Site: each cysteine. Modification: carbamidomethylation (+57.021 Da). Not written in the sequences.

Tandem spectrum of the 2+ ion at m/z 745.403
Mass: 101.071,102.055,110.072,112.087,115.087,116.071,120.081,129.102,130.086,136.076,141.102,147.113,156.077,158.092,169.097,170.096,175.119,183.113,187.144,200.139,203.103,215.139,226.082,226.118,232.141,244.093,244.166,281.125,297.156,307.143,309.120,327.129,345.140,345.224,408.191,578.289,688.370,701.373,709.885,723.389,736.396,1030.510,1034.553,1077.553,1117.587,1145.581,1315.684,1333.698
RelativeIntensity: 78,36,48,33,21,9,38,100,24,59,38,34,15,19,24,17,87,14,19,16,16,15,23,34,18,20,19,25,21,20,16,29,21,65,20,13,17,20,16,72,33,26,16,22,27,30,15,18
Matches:
- APQVSTPTLVEIGR with a sodium ion in place of a proton (+21.982 Da); the site is not settled (prob. 0.40)
Fragment assignments: 101.071: imm Q, 112.087: imm R-NH3, 141.102: a2, 158.092: y1-NH3, 169.097: b2, 175.119: y1, 232.141: y2, 297.156: b3, 345.224: y3, 578.289: y5-NH3, 701.373: y13-NH3++, 709.885: y13++, 736.396: p-H2O++, 1077.553: y10-NH3, 1117.587: a11, 1145.581: b11, 1315.684: b13

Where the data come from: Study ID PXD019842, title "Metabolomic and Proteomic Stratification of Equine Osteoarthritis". Organism of origin: Equus caballus. Sample conditions: material: synovial fluid; extract: ProteoMiner depleted. Proteolysis: trypsin. Acquisition instrument: Q Exactive.